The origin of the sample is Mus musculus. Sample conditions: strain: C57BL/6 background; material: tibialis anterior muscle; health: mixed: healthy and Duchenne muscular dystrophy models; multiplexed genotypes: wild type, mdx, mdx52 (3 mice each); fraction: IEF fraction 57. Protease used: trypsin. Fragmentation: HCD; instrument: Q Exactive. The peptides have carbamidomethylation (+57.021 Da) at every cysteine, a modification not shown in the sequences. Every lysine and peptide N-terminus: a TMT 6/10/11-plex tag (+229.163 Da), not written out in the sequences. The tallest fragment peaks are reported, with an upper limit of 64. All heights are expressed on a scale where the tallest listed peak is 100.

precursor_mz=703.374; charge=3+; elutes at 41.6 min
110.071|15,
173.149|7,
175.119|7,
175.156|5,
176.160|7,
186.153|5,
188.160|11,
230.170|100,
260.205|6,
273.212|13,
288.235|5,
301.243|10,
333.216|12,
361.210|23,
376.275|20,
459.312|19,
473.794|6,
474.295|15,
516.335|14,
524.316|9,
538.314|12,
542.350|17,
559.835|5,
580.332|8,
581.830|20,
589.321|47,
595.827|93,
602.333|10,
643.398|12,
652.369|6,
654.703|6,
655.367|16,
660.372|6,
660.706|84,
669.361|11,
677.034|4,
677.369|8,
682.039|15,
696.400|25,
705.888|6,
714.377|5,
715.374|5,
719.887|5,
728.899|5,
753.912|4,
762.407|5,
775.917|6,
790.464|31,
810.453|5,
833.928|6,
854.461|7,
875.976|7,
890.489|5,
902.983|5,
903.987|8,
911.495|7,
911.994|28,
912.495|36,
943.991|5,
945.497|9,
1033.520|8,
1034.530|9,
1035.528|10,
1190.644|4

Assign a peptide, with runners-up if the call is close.
MLDKEDFTM(ox)M(ox)K
Confidence: 99%
Alternative assignments: none close

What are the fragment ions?
cleaved tag = 230.170, a1+ = 333.216, b1+ = 361.210, y1+ = 376.275, y2-CH4SO+ = 459.312, b4++ = 473.794, b2+ = 474.295, b5++ = 538.314, b3+ = 589.321, b6++ = 595.827, int(DKE) = 602.333, b7++ = 669.361, precursor-CH4SO+++ = 682.039, b8++ = 719.887, y5-CH4SO+ = 854.461, b6+ = 1190.644

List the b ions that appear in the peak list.
b1, b2, b3, b4, b5, b6, b7 and b8.